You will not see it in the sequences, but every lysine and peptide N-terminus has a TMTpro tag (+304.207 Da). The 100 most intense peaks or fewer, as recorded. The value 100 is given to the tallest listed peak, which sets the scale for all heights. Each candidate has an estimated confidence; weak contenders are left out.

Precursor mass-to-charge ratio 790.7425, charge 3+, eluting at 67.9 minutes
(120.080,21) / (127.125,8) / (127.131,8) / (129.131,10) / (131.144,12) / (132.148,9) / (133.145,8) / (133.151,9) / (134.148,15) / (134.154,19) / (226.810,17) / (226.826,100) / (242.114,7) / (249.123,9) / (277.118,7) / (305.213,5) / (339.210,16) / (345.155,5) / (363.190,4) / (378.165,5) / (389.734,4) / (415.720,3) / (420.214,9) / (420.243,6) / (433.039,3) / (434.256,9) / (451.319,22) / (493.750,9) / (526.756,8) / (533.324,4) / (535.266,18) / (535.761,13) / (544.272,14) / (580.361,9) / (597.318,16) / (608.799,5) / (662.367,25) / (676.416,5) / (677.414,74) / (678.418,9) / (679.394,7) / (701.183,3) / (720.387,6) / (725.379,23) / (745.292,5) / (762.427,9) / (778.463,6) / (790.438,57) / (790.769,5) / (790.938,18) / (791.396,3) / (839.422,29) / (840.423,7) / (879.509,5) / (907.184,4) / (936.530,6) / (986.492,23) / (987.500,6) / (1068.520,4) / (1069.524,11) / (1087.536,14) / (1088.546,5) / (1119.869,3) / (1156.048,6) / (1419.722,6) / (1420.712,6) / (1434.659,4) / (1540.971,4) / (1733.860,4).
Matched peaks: 451.319 (y1) | 580.361 (y2) | 677.414 (y3) | 339.210 (y3++) | 778.463 (y4) | 389.734 (y4++) | 879.509 (y5) | 936.530 (y6) | 434.256 (b1) | 597.318 (b2) | 725.379 (b3) | 839.422 (b4) | 986.492 (b5) | 1087.536 (b6) | 1069.524 (b6-H2O) | 249.123 (int. FT) | 277.118 (int. FE) | 378.165 (int. TFE) | 120.080 (F immonium) | 305.213 (whole tag) | 127.125 (reporter) | 127.131 (reporter) | 129.131 (reporter) | 131.144 (reporter) | 132.148 (reporter) | 133.145 (reporter) | 133.151 (reporter) | 134.148 (reporter) | 134.154 (reporter) | 678.418 (y3 M+1) | 840.423 (b4 M+1) | 987.500 (b5 M+1) | 1088.546 (b6 M+1)
Match: EYQNFTFEAGTTPEK
Posterior probability: 0.99
Alternatives: none close
Mods: only the fixed ones
Elemental formula: C95[13C]14H162N20[15N]4O34
Calculated mass: 2369.2036 Da
Mass error: +0.9 ppm
Bond coverage: 12 of 14
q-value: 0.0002
Protein match: Aerobactin siderophore biosynthesis protein iucA (iucA, Q6MMQ0)
Location: 23-37
Species: Bdellovibrio bacteriovorus

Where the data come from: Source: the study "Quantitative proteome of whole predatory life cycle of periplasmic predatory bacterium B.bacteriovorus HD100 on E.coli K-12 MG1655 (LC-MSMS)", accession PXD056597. This sample is of Bdellovibrio bacteriovorus HD100 origin. Experimental condition: strain: HD100 and K-12 MG1655; material: cell pellet; genotype: wild type; medium: Ca/HEPES buffer. The proteins underwent trypsin digestion. Data acquired on Orbitrap Fusion Lumos.